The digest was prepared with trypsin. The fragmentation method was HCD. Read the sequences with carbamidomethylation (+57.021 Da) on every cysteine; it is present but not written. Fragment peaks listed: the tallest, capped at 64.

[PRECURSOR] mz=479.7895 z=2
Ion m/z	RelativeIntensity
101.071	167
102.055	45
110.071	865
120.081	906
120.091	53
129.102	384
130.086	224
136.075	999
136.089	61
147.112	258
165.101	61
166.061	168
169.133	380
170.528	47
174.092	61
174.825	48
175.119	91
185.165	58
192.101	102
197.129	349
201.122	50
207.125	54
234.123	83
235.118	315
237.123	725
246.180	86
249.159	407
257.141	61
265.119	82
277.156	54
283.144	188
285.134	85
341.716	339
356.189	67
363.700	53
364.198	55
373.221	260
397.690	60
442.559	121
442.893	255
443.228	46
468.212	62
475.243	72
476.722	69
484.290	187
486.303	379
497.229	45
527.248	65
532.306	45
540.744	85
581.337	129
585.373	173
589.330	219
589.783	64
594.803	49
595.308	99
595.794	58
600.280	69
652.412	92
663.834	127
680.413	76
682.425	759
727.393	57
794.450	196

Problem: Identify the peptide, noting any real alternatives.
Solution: YIPVLPTR (fairly high)

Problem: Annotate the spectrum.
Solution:
- 136.075: imm(Y)
- 175.119: y1
- 249.159: a2
- 277.156: b2
- 341.716: y6^2
- 356.189: y3-NH3
- 373.221: y3
- 486.303: y4
- 585.373: y5
- 682.425: y6

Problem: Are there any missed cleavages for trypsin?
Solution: No.

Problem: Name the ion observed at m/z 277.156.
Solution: The ion at m/z 277.156 is b2, corresponding to the first 2 residues (YI), charge 1+.

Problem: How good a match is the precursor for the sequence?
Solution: Calculated m/z: 479.7897; error: -0.3 ppm.

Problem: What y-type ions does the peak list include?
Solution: y1, y3, y4, y5 and y6.